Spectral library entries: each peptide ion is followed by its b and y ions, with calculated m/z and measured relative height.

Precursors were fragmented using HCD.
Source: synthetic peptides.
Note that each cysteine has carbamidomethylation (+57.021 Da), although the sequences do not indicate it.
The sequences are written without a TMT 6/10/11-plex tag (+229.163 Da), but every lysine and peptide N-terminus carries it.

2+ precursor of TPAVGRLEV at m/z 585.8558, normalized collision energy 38
mz[840.4938]=100 y(8);
mz[743.4410]=7 y(7);
mz[672.4039]=10 y(6);
mz[655.3976]=8 b(5);
mz[598.3762]=28 b(4);
mz[573.3355]=8 y(5);
mz[527.3163]=32 b(8)++;
mz[516.3140]=2 y(4);
mz[499.3078]=29 b(3);
mz[462.7950]=5 b(7)++;
mz[420.7505]=5 y(8)++;
mz[406.2530]=35 b(6)++;
mz[360.2129]=2 y(3);
mz[331.2179]=97 b(1);
mz[247.1288]=3 y(2);
mz[118.0863]=2 y(1)

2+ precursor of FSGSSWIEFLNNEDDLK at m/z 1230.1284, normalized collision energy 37
mz[1611.8004]=3 b(12);
mz[1578.8213]=6 y(11);
mz[1465.7372]=6 y(10);
mz[1383.7146]=6 b(10);
mz[1336.6946]=10 y(9);
mz[1270.6306]=19 b(9);
mz[1189.6262]=13 y(8);
mz[1123.5621]=39 b(8);
mz[1076.5421]=18 y(7);
mz[994.5195]=29 b(7);
mz[962.4992]=15 y(6);
mz[881.4355]=45 b(6);
mz[848.4563]=10 y(5);
mz[719.4137]=19 y(4);
mz[695.3562]=47 b(5);
mz[608.3242]=26 b(4);
mz[604.3867]=45 y(3);
mz[521.2921]=13 b(3);
mz[489.3598]=100 y(2);
mz[464.2707]=21 b(2);
mz[377.2386]=31 b(1);
mz[376.2757]=59 y(1)

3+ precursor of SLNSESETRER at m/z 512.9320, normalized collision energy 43
mz[847.4359]=11 b(6);
mz[777.3849]=12 y(6);
mz[681.8386]=24 b(10)++;
mz[631.3613]=52 b(4);
mz[617.3173]=12 b(9)++;
mz[610.7969]=10 y(10)++;
mz[561.3104]=9 y(4);
mz[554.2549]=14 y(9)++;
mz[544.3292]=75 b(3);
mz[497.2334]=14 y(8)++;
mz[430.2863]=78 b(2);
mz[389.1961]=70 y(6)++;
mz[317.2022]=50 b(1);
mz[304.1616]=23 y(2);
mz[281.1588]=100 y(4)++;
mz[175.1190]=90 y(1)

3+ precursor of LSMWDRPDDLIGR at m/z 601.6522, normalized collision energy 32
mz[862.4330]=34 b(5);
mz[814.9188]=22 b(12)++;
mz[786.4081]=44 b(11)++;
mz[785.4152]=55 y(7);
mz[747.4061]=11 b(4);
mz[730.8512]=27 y(12)++;
mz[729.8661]=35 b(10)++;
mz[688.3624]=10 y(6);
mz[673.3240]=100 b(9)++;
mz[615.8105]=57 b(8)++;
mz[573.3355]=47 y(5);
mz[561.3268]=30 b(3);
mz[509.7707]=31 b(6)++;
mz[471.2618]=67 y(8)++;
mz[458.3085]=65 y(4);
mz[430.2863]=8 b(2);
mz[393.2112]=16 y(7)++;
mz[345.2245]=5 y(3);
mz[343.2543]=16 b(1);
mz[232.1404]=9 y(2);
mz[175.1190]=36 y(1)

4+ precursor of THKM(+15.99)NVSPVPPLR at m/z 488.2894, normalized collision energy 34
mz[765.4617]=19 y(7);
mz[734.9210]=2 b(9)++;
mz[678.4297]=54 y(6);
mz[636.8604]=20 b(7)++;
mz[593.3444]=11 b(6)++;
mz[581.3770]=7 y(5);
mz[543.8101]=25 b(5)++;
mz[486.7887]=12 b(4)++;
mz[482.3085]=100 y(4);
mz[468.2768]=5 b(2);
mz[457.2603]=17 b(8)+++;
mz[424.9093]=27 b(7)+++;
mz[395.8987]=20 b(6)+++;
mz[385.2558]=16 y(3);
mz[383.2345]=2 y(7)++;
mz[362.8759]=58 b(5)+++;
mz[339.7185]=2 y(6)++;
mz[331.2179]=4 b(1);
mz[324.8615]=19 b(4)+++;
mz[288.2030]=1 y(2);
mz[275.8498]=8 b(3)+++;
mz[241.6579]=19 y(4)++;
mz[234.6420]=6 b(2)++;
mz[175.1190]=20 y(1)

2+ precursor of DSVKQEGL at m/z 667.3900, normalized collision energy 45
mz[989.5829]=15 y(7);
mz[902.5508]=3 y(6);
mz[803.4824]=15 y(5);
mz[601.8427]=6 b(7)++;
mz[573.3320]=15 b(6)++;
mz[531.2976]=54 b(3);
mz[508.8107]=16 b(5)++;
mz[446.2245]=1 y(4);
mz[444.7814]=23 b(4)++;
mz[432.2292]=100 b(2);
mz[345.1971]=96 b(1);
mz[189.1234]=7 y(2);
mz[132.1019]=4 y(1)

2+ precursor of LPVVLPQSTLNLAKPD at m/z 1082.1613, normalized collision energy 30
mz[1821.0684]=7 y(15);
mz[1624.9471]=2 y(13);
mz[1575.9672]=3 b(13);
mz[1525.8788]=6 y(12);
mz[1504.9301]=2 b(12);
mz[1412.7947]=33 y(11);
mz[1391.8459]=2 b(11);
mz[1315.7419]=1 y(10);
mz[1277.8031]=2 b(10);
mz[1187.6833]=3 y(9);
mz[1164.7190]=2 b(9);
mz[1100.6512]=2 y(8);
mz[1063.6713]=1 b(8);
mz[999.6036]=3 y(7);
mz[976.6393]=2 b(7);
mz[967.1161]=67 b(14)++;
mz[911.0378]=7 y(15)++;
mz[886.5195]=6 y(6);
mz[772.4766]=5 y(5);
mz[763.4430]=2 y(12)++;
mz[751.5280]=62 b(5);
mz[706.9009]=7 y(11)++;
mz[659.3926]=11 y(4);
mz[638.4438]=45 b(4);
mz[588.3555]=14 y(3);
mz[539.3754]=19 b(3);
mz[440.3070]=4 b(2);
mz[343.2543]=100 b(1);
mz[231.0975]=2 y(2)

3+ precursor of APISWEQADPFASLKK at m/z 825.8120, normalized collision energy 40
mz[1434.8721]=2 y(9);
mz[1363.8350]=3 y(8);
mz[1248.8080]=17 y(7);
mz[1227.6207]=13 b(9);
mz[1151.7552]=4 y(6);
mz[1112.5938]=2 b(8);
mz[1041.5566]=6 b(7);
mz[1004.6868]=13 y(5);
mz[983.0460]=2 y(13)++;
mz[933.6497]=14 y(4);
mz[913.4981]=19 b(6);
mz[846.6177]=7 y(3);
mz[784.4555]=18 b(5);
mz[781.9689]=2 y(10)++;
mz[733.5336]=17 y(2);
mz[717.9397]=3 y(9)++;
mz[682.4211]=3 y(8)++;
mz[624.9077]=91 y(7)++;
mz[598.3762]=51 b(4);
mz[576.3813]=14 y(6)++;
mz[511.3441]=36 b(3);
mz[502.8470]=13 y(5)++;
mz[467.3285]=12 y(4)++;
mz[423.8125]=5 y(3)++;
mz[398.2601]=16 b(2);
mz[376.2757]=36 y(1);
mz[367.2704]=3 y(2)++;
mz[301.2073]=100 b(1)

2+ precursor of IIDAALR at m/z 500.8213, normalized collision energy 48
mz[713.4395]=14 b(5);
mz[658.3882]=8 y(6);
mz[642.4024]=46 b(4);
mz[571.3653]=100 b(3);
mz[545.3042]=6 y(5);
mz[456.3383]=13 b(2);
mz[430.2773]=81 y(4);
mz[359.2401]=5 y(3);
mz[343.2543]=40 b(1);
mz[288.2030]=7 y(2);
mz[175.1190]=92 y(1)

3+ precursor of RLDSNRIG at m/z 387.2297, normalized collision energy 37
mz[815.4573]=17 b(5);
mz[774.4105]=19 y(7);
mz[701.4144]=4 b(4);
mz[661.3264]=20 y(6);
mz[614.3823]=5 b(3);
mz[546.2994]=75 y(5);
mz[499.3554]=5 b(2);
mz[459.2674]=19 y(4);
mz[408.2323]=58 b(5)++;
mz[386.2713]=10 b(1);
mz[351.2108]=12 b(4)++;
mz[345.2245]=28 y(3);
mz[307.6948]=100 b(3)++;
mz[250.1813]=2 b(2)++;
mz[193.6393]=26 b(1)++

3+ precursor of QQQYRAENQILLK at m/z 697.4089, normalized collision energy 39
mz[1488.7756]=2 b(10);
mz[1375.6917]=3 b(9);
mz[1247.6331]=5 b(8);
mz[1157.7091]=4 y(8);
mz[1086.6720]=3 y(7);
mz[933.5104]=2 b(5);
mz[866.9990]=19 y(12)++;
mz[857.9755]=14 b(12)++;
mz[843.5865]=7 y(5);
mz[802.9697]=5 y(11)++;
mz[801.4335]=34 b(11)++;
mz[777.4092]=18 b(4);
mz[744.8915]=37 b(10)++;
mz[738.9404]=4 y(10)++;
mz[715.5280]=27 y(4);
mz[688.3494]=90 b(9)++;
mz[624.3201]=20 b(8)++;
mz[614.3459]=37 b(3);
mz[602.4438]=87 y(3);
mz[567.2987]=23 b(7)++;
mz[489.3598]=78 y(2);
mz[486.2874]=24 b(2);
mz[467.2588]=17 b(5)++;
mz[376.2757]=100 y(1);
mz[358.2288]=37 b(1)

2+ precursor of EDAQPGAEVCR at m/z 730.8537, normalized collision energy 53
mz[987.4677]=4 y(9);
mz[898.4468]=1 b(7);
mz[827.4097]=5 b(6);
mz[788.3719]=6 y(7);
mz[770.3882]=2 b(5);
mz[691.3192]=2 y(6);
mz[673.3354]=30 b(4);
mz[634.2977]=1 y(5);
mz[545.2769]=30 b(3);
mz[474.2397]=100 b(2);
mz[434.2180]=12 y(3);
mz[359.2128]=30 b(1);
mz[335.1496]=12 y(2);
mz[175.1190]=52 y(1)